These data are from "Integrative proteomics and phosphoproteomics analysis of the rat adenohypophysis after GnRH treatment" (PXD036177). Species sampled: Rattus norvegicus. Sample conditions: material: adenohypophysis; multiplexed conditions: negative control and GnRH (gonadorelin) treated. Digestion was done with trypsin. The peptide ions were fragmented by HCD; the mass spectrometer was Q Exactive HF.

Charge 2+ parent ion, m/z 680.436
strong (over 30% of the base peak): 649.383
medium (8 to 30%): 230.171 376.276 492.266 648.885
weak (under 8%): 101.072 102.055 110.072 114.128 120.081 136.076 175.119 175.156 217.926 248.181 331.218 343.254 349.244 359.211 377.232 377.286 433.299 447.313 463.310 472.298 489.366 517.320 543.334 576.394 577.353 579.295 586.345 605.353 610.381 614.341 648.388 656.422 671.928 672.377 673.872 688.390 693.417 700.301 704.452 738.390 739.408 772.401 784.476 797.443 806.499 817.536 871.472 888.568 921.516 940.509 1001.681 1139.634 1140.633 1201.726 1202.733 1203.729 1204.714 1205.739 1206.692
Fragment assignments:
y1 +K(+229.16)	376.276
y2 +S	463.310
y3 +I	576.394
y4 +Q	704.452
y5 +I	817.536
y6 +A	888.568
b1 +(+229.16)-E	359.211
b2 +L	472.298
b3 +A	543.334
b4 +I	656.422
b5 +Q	784.476
a1	331.218
prec-NH3++	671.928
imm. Q	101.072
imm. E	102.055
cleaved tag	230.171
Candidate sequences:
* (+229.16)-ELAIQISK(+229.16) | 0.99
Monoisotopic mass: 1358.8539 Da
Explained intensity: 24%
Bonds covered: 7 of 7
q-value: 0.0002
From protein: Integrin alpha-1 (Itga1, P18614)
Protein's organism: Rattus norvegicus
Neutral mass: 1358.857 Da
Order taken from the database: none